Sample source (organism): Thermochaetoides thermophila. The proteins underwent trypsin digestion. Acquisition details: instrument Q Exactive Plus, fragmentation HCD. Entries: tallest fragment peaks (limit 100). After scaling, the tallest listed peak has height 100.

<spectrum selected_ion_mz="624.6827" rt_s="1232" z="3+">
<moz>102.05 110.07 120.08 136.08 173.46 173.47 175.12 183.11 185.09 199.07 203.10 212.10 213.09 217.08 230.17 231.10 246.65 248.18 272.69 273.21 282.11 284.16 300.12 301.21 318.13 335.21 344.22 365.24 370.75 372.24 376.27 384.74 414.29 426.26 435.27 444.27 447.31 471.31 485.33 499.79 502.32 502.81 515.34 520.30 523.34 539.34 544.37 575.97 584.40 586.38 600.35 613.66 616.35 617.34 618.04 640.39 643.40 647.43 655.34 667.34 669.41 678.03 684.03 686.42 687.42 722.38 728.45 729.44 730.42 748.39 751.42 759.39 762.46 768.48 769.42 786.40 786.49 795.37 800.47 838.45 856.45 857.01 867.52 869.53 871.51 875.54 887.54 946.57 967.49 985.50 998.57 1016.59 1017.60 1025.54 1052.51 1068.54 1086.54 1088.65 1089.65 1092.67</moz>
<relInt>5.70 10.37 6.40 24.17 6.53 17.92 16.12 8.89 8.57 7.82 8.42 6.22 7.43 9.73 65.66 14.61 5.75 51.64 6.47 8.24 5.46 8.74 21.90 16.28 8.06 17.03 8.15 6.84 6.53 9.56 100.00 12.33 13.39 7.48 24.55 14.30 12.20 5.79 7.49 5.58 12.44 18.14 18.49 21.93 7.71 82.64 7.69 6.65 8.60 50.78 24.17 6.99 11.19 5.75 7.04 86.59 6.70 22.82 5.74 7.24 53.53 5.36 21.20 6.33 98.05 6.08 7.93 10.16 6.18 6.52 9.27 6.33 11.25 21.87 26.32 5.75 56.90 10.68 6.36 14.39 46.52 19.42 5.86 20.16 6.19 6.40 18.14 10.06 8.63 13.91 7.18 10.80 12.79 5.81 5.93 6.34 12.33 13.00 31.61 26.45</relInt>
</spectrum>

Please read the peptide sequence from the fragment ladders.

Converting the precursor at m/z 624.6827 (3+) to neutral mass gives 1871.026 Da.

y ladder as read from the C-terminus, with water plus a proton (19.018) as the base:
y1 376.27: +357.25 = K(+229.16)
y2 539.34: +163.07 = Y
y3 640.39: +101.05 = T
y4 769.42: +129.03 = E
y5 856.45: +87.03 = S
y6 985.50: +129.05 = E
y7 1086.54: +101.04 = T
MH+ minus the last y ion: 785.49 = a gap that this step does not resolve

The b-ion series, read from the N-terminus, with a start of 1.007 (one proton):
b1 301.21: +300.20 = A with the terminal +229.16
b2 414.29: +113.08 = L/I
b3 515.34: +101.05 = T
b4 586.38: +71.04 = A
b5 687.42: +101.04 = T
b6 786.49: +99.07 = V
b7 887.54: +101.05 = T
b8 1016.59: +129.05 = E

The matched sequence, [TMT6plex]-ALTATVTESETYK[TMT6plex], has a theoretical mass of 1871.029 Da. The ladders do not distinguish L from I.

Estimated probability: 99%
Assignments:
ion	m/z
Imm-E	102.05
Imm-Y	136.08
internal ES-H2O	199.07
internal TE-CO	203.10
internal TE-H2O	213.09
internal ES	217.08
tag ion	230.17
internal TE	231.10
a1+	273.21
internal TES-H2O	300.12
b1+	301.21
internal TES	318.13
y1+	376.27
b2+	414.29
b3+	515.34
y2+	539.34
b4+	586.38
y3+	640.39
b5-H2O+	669.41
b5+	687.42
y4-H2O+	751.42
b6-H2O+	768.48
y4+	769.42
b6+	786.49
y5-H2O+	838.45
y5+	856.45
b7-H2O+	869.53
b7+	887.54
y6-H2O+	967.49
y6+	985.50
b8-H2O+	998.57
b8+	1016.59
y7-H2O+	1068.54
y7+	1086.54